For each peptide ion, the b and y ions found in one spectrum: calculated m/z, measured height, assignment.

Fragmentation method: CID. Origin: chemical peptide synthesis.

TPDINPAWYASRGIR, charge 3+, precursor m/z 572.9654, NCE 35
173.116; 1 y3(2+) | 175.119; 2 y1 |
199.108; 6 b2 | 251.166; 1 y4(2+) |
288.203; 1 y2 | 314.135; 9 b3 |
330.201; 1 y6(2+) | 345.224; 2 y3 |
411.733; 2 y7(2+) | 427.219; 7 b4 |
501.326; 3 y4 | 541.262; 10 b5 |
588.817; 51 y10(2+) | 638.314; 1 b6 |
645.839; 64 y11(2+) | 659.395; 1 y6 |
686.836; 1 b12(2+) | 702.381; 33 y12(2+) |
709.352; 1 b7 | 715.347; 1 b13(2+) |
759.894; 100 y13(2+) | 771.889; 2 b14(2+) |
808.421; 21 y14(2+) | 822.458; 1 y7 |
895.431; 1 b8 | 1008.537; 1 y8 |
1058.494; 1 b9 | 1216.563; 1 b11

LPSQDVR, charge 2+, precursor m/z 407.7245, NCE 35
175.119; 13 y1 | 211.144; 33 b2 |
259.140; 2 y4(2+) | 274.187; 55 y2 |
298.176; 6 b3 | 302.656; 9 y5(2+) |
351.182; 100 y6(2+) | 389.214; 91 y3 |
426.235; 6 b4 | 517.273; 13 y4 |
541.262; 28 b5 | 604.305; 80 y5 |
640.330; 6 b6 | 701.358; 11 y6

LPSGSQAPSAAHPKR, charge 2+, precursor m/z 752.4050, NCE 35
298.176; 1 b3 | 355.198; 6 b4 |
383.720; 3 y7(2+) | 400.267; 38 y3 |
432.246; 1 y8(2+) | 442.230; 1 b5 |
467.764; 3 y9(2+) | 531.794; 6 y10(2+) |
537.326; 36 y4 | 552.775; 4 b12(2+) |
570.288; 8 b6 | 601.302; 1 b13(2+) |
603.821; 5 y12(2+) | 608.363; 9 y5 |
641.325; 30 b7 | 647.337; 27 y13(2+) |
665.349; 3 b14(2+) | 679.400; 7 y6 |
695.863; 52 y14(2+) | 738.378; 2 b8 |
766.432; 5 y7 | 825.410; 2 b9 |
863.485; 100 y8 | 896.447; 2 b10 |
934.522; 34 y9 | 967.484; 4 b11 |
1062.580; 6 y10 | 1104.543; 34 b12 |
1149.612; 3 y11 | 1201.596; 3 b13 |
1206.634; 3 y12 | 1293.666; 16 y13 |
1329.691; 15 b14

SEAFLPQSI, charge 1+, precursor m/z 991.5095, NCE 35
288.119; 1 b3 | 347.193; 1 y3 |
435.187; 1 b4 | 444.245; 100 y4 |
548.271; 4 b5 | 557.329; 11 y5 |
645.324; 2 b6 | 704.398; 4 y6 |
773.383; 7 b7 | 775.435; 4 y7 |
860.415; 11 b8

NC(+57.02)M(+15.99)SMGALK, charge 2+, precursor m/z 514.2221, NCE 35
147.113; 4 y1 | 260.152; 22 y5(2+) |
260.197; 22 y2 | 275.081; 42 b2 |
331.234; 9 y3 | 377.185; 1 y7(2+) |
388.255; 31 y4 | 422.116; 10 b3 |
457.201; 93 y8(2+) | 509.148; 2 b4 |
519.296; 5 y5 | 606.328; 48 y6 |
640.189; 7 b5 | 697.210; 3 b6 |
753.363; 100 y7 | 768.247; 10 b7 |
881.331; 15 b8 | 913.394; 3 y8